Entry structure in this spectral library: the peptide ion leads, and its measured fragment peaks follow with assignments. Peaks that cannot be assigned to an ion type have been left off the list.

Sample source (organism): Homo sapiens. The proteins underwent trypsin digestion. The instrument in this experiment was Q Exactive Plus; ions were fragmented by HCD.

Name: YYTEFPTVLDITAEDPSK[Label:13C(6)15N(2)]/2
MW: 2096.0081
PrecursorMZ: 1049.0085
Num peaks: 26
173.093 7 internal TA
199.107 8 internal PT
231.097 19 internal TE
299.140 38 a2
327.134 28 b2
339.211 23 y3
378.166 15 internal TEF
410.171 17 b3-H2O
428.184 12 b3
454.240 9 y4
526.287 14 internal PTVLD
539.212 15 b4-H2O
541.227 8 internal YTEF
557.228 10 b4
654.322 8 y6
686.287 8 b5-H2O
755.372 16 y7
868.445 13 y8
983.477 23 y9
1096.563 25 y10
1195.643 7 y11
1296.682 9 y12
1393.735 100 y13
1540.791 17 y14
1669.856 6 y15
1770.883 6 y16
ID confidence: firm